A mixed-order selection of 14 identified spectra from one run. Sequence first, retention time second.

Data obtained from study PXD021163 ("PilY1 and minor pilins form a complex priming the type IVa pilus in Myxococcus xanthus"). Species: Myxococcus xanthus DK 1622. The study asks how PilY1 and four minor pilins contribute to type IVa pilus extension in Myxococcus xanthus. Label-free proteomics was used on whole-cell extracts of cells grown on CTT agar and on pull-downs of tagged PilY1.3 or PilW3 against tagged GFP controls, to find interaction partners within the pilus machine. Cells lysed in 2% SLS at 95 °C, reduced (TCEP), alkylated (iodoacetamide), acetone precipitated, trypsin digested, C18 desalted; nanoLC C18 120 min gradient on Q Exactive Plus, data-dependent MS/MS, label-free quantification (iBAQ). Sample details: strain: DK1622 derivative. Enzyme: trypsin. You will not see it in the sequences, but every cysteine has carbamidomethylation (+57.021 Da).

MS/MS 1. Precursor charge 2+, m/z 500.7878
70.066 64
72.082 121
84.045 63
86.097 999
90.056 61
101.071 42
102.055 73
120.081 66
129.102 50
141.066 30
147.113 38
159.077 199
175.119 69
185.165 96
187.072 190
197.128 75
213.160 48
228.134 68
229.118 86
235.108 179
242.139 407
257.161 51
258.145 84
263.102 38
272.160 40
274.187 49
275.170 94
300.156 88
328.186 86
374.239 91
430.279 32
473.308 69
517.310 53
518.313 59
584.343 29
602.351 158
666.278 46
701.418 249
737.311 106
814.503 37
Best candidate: DAIVEVVQK (confidence 99%)
Fragment assignments:
L/I immonium: 86.097
y6+: 701.418
a2+: 159.077
b2+: 187.072
y5+: 602.351
V immonium: 72.082
internal IV-CO: 185.165
y2+: 275.170
y3+: 374.239
b3+: 300.156
internal VEV: 328.186
internal VE: 229.118
y2-NH3+: 258.145
E immonium: 102.055
y4+: 473.308
internal VQ: 228.134
E-H2O immonium: 84.045
y2-H2O+: 257.161
y1-H2O+: 129.102
internal IV: 213.160
Q immonium: 101.071
a3+: 272.160
y1+: 147.113
y7+: 814.503
y5-H2O+: 584.343
RT: 25.9 min

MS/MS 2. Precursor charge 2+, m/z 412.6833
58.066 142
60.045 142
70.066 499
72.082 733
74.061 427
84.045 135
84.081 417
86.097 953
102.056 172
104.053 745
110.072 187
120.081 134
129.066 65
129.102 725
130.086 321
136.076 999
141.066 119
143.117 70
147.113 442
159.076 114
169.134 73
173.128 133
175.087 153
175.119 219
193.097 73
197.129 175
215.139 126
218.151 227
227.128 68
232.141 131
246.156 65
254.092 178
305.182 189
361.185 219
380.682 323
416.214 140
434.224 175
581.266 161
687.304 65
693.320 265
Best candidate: M(ox)GWESAK (confidence 85%) / MGW(ox)ESAK (confidence 10%)
The site of the modification is ambiguous.
Fragment assignments for the leading candidate:
M immonium: 104.053
y1-H2O+: 129.102
y1+: 147.113
K-NH3 immonium: 84.081
precursor-CH4SO++: 380.682
y1-NH3+: 130.086
y2+: 218.151
y3+: 305.182
y4+: 434.224
E immonium: 102.056
S immonium: 60.045
y4-H2O+: 416.214
E-H2O immonium: 84.045
b2-CH4SO+: 141.066
RT: 11.6 min

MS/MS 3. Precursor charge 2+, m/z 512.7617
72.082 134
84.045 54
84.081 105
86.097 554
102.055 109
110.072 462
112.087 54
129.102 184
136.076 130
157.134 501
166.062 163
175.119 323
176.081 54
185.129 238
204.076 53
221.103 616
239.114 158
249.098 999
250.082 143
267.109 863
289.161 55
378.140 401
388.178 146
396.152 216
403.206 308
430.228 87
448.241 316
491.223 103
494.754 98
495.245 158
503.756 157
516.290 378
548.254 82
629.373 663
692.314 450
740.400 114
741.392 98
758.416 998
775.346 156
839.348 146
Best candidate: EHELINNR (confidence 99%)
Fragment assignments:
b2-H2O+: 249.098
y6+: 758.416
b2+: 267.109
y5+: 629.373
L/I immonium: 86.097
H immonium: 110.072
b3-H2O+: 378.140
y4+: 516.290
y1+: 175.119
y7++: 448.241
y3+: 403.206
b3+: 396.152
a2+: 239.114
precursor-H2O++: 503.756
y6-H2O+: 740.400
a1+: 102.055
b4-H2O+: 491.223
y6-NH3+: 741.392
y2+: 289.161
E-H2O immonium: 84.045
R-NH3 immonium: 112.087
RT: 7.4 min

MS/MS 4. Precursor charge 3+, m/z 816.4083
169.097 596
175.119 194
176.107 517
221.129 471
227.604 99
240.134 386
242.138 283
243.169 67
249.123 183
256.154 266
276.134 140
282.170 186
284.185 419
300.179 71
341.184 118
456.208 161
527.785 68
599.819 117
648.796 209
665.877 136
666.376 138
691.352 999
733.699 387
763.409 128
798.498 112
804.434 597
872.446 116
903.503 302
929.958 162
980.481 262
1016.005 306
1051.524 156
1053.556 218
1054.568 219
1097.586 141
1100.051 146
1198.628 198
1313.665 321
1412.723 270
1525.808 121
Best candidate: FTPAATDSMLVDTGHVLPQGAYR (confidence 99%)
Fragment assignments:
y6+: 691.352
y7+: 804.434
internal PA: 169.097
a2+: 221.129
y21+++: 733.699
internal PAA: 240.134
y12+: 1313.665
y19++: 1016.005
y8+: 903.503
y13+: 1412.723
y18++: 980.481
y11+: 1198.628
y1+: 175.119
b2+: 249.123
y17++: 929.958
internal PAATD: 456.208
y20++: 1051.524
y21++: 1100.051
y10+: 1097.586
y14++: 763.409
y14+: 1525.808
internal TPAA: 341.184
y11++: 599.819
y16++: 872.446
RT: 45.8 min

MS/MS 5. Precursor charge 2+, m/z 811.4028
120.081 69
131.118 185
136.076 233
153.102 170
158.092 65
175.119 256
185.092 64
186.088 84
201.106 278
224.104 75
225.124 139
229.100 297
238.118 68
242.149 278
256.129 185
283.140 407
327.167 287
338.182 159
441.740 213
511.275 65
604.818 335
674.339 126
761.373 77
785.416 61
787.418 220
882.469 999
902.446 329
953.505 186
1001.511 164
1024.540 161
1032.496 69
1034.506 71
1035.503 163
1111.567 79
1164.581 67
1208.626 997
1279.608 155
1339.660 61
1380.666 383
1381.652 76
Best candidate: LQTDYVDLYQAHR (confidence 99%)
Fragment assignments:
y11+: 1380.666
y7+: 902.446
b2+: 242.149
y1+: 175.119
Y immonium: 136.076
y6+: 787.418
y8+: 1001.511
y10+: 1279.608
b2-NH3+: 225.124
y5+: 674.339
y9+: 1164.581
y4+: 511.275
y1-NH3+: 158.092
Looks chimeric with: NAPMPSAAPPEIEAAR (2+), giving b2+ 186.088, b3+ 283.140, y7+ 785.416, y8+ 882.469, y9+ 953.505, y10+ 1024.540, y11+ 1111.567, y12+ 1208.626, y13+ 1339.660
RT: 31.5 min

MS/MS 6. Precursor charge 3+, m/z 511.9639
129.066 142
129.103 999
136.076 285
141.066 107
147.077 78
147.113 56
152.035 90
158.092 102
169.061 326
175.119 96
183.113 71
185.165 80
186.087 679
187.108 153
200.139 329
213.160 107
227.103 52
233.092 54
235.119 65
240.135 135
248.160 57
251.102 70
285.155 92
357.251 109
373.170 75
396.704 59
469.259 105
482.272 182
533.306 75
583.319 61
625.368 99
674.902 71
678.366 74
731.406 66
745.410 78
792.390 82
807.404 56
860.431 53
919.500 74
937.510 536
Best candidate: GQVLAKPGSITPHTK (confidence 99%)
Fragment assignments:
y1-H2O+: 129.103
b2+: 186.087
y9+: 937.510
internal AK: 200.139
b2-NH3+: 169.061
y4+: 482.272
internal VL: 213.160
y9++: 469.259
a2+: 158.092
y12++: 625.368
b3+: 285.155
internal VL-CO: 185.165
y10++: 533.306
y9-H2O+: 919.500
y13++: 674.902
internal PH: 235.119
y5+: 583.319
y2+: 248.160
y1+: 147.113
RT: 13.5 min

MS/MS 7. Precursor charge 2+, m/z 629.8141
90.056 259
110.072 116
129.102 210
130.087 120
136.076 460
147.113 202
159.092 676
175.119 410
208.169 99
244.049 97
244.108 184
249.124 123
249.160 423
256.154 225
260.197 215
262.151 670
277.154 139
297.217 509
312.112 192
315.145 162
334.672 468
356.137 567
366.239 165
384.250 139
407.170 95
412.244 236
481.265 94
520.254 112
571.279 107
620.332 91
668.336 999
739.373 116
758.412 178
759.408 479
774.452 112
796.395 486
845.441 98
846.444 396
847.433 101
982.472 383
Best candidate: LYWGAPPSPDR (confidence 99%)
Fragment assignments:
y6+: 668.336
W immonium: 159.092
y8+: 796.395
y6++: 334.672
Y immonium: 136.076
a2+: 249.160
y1+: 175.119
y9+: 982.472
internal WG: 244.108
internal WGA: 315.145
b2+: 277.154
y7+: 739.373
b4+: 520.254
y5+: 571.279
internal YWG: 407.170
RT: 35.0 min

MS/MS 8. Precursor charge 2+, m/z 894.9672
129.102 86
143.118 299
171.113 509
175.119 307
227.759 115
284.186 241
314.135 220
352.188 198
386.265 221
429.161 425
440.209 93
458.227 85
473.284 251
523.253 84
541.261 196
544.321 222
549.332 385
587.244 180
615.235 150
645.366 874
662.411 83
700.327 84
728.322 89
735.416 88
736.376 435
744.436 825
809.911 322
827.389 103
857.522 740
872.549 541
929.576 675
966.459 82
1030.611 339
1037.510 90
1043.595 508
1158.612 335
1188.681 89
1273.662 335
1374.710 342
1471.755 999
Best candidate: GIFPTDDWLVTAGIQR (confidence 99%)
Fragment assignments:
y13+: 1471.755
y6+: 645.366
y7+: 744.436
y8+: 857.522
b2+: 171.113
y9+: 1043.595
y13++: 736.376
internal PTDD: 429.161
y12+: 1374.710
y10+: 1158.612
y11+: 1273.662
y14++: 809.911
y1+: 175.119
a2+: 143.118
y4+: 473.284
y5+: 544.321
internal PTD: 314.135
b7-H2O+: 728.322
RT: 63.9 min

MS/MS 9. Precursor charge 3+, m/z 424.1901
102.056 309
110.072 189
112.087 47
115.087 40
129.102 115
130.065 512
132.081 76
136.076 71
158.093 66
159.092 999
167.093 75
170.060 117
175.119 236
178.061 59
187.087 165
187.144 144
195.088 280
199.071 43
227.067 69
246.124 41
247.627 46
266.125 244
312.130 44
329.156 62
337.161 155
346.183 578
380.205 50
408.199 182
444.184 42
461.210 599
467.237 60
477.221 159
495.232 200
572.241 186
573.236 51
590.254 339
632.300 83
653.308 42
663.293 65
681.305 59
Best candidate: GHAAASWEDGNR (confidence 99%)
Fragment assignments:
W immonium: 159.092
y4+: 461.210
y3+: 346.183
y5+: 590.254
E immonium: 102.056
b2+: 195.088
b3+: 266.125
y1+: 175.119
b6+: 495.232
H immonium: 110.072
y5-H2O+: 572.241
b5+: 408.199
b6-H2O+: 477.221
b4+: 337.161
a2+: 167.093
y1-NH3+: 158.093
b7-H2O+: 663.293
y3-NH3+: 329.156
a6+: 467.237
b7+: 681.305
a5+: 380.205
R-NH3 immonium: 112.087
y4-NH3+: 444.184
RT: 8.2 min

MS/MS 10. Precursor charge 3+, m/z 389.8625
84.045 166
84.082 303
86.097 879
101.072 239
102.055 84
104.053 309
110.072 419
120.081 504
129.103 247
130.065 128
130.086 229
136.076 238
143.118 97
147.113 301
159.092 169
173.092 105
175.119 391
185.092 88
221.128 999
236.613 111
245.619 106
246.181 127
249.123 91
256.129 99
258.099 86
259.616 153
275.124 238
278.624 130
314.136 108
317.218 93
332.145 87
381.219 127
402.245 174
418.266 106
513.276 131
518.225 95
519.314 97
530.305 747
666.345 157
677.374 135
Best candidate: HHGWMTTAVK (confidence 99%)
Fragment assignments:
H immonium: 110.072
M immonium: 104.053
K-NH3 immonium: 84.082
y1+: 147.113
y1-H2O+: 129.103
b2+: 275.124
y1-NH3+: 130.086
W immonium: 159.092
b4++: 259.616
y2+: 246.181
b3-H2O+: 314.136
y4+: 418.266
y5+: 519.314
b4+: 518.225
y3+: 317.218
b3+: 332.145
RT: 13.2 min

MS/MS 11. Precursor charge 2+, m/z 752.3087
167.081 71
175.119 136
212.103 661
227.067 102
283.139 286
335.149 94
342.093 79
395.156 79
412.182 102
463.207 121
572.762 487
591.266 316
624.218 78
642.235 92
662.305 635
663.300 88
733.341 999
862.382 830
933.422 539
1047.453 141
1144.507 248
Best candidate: EDDPNAEAAQQCR (confidence 99%)
Fragment assignments:
y6+: 733.341
y7+: 862.382
internal PN: 212.103
y5+: 662.305
y8+: 933.422
y10++: 572.762
y4+: 591.266
internal PNA: 283.139
y10+: 1144.507
y9+: 1047.453
y1+: 175.119
y3+: 463.207
internal PNAE: 412.182
b2-H2O+: 227.067
y2+: 335.149
b6+: 642.235
b3-H2O+: 342.093
b6-H2O+: 624.218
RT: 6.3 min

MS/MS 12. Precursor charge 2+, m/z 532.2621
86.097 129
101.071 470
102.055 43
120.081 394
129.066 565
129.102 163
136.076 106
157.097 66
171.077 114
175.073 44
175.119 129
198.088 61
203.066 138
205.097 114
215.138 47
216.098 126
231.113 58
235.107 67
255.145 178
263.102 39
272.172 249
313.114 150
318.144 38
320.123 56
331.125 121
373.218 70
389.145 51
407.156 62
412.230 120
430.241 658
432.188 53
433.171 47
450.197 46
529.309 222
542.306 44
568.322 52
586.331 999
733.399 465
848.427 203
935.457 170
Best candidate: GASDFGVGTPR (confidence 99%)
Fragment assignments:
y6+: 586.331
y4+: 430.241
b2+: 129.066
a2+: 101.071
y7+: 733.399
F immonium: 120.081
y2+: 272.172
y5+: 529.309
y8+: 848.427
y2-NH3+: 255.145
y9+: 935.457
internal GV-CO: 129.102
b4-H2O+: 313.114
internal SD: 203.066
y1+: 175.119
b3+: 216.098
b4+: 331.125
y4-H2O+: 412.230
internal FG: 205.097
y3+: 373.218
internal DF-CO: 235.107
internal GV: 157.097
internal SDFG: 407.156
b3-H2O+: 198.088
internal DFG: 320.123
y6-H2O+: 568.322
internal SD-CO: 175.073
internal DF: 263.102
RT: 20.6 min

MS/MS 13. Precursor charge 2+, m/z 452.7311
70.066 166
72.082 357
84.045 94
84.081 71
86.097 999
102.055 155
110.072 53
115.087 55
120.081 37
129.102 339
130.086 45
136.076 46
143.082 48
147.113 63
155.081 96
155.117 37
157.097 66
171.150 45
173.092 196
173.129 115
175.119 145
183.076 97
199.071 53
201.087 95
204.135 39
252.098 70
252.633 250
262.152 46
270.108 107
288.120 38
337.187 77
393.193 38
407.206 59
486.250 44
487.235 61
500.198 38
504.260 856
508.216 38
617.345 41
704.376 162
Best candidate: EASLPTMR (confidence 99%)
Fragment assignments:
L/I immonium: 86.097
y4+: 504.260
y4++: 252.633
a2+: 173.092
P immonium: 70.066
y6+: 704.376
a1+: 102.055
y1+: 175.119
b3-H2O+: 270.108
b2-H2O+: 183.076
b2+: 201.087
E-H2O immonium: 84.045
y4-NH3+: 487.235
y3+: 407.206
y4-H2O+: 486.250
y5+: 617.345
b3+: 288.120
RT: 21.4 min

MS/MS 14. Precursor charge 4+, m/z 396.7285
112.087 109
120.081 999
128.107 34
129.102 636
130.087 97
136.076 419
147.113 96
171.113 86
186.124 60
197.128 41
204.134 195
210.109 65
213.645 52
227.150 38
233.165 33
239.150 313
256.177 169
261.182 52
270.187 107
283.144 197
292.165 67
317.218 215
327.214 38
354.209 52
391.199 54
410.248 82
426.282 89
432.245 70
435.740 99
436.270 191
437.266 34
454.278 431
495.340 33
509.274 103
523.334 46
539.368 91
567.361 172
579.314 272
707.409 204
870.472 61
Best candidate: VRPTLFYKFDLGK (confidence 99%)
Fragment assignments:
b2-NH3++: 120.081
y1-H2O+: 129.102
b4+: 454.278
Y immonium: 136.076
b2-NH3+: 239.150
y5+: 579.314
y3+: 317.218
y6+: 707.409
y2+: 204.134
b4-H2O+: 436.270
b5+: 567.361
b2+: 256.177
R-NH3 immonium: 112.087
y8++: 509.274
y7++: 435.740
y1-NH3+: 130.087
y1+: 147.113
a5+: 539.368
a4+: 426.282
internal LG: 171.113
y4+: 432.245
internal YK: 292.165
y7+: 870.472
y2-H2O+: 186.124
internal KFD: 391.199
y6++: 354.209
RT: 41.5 min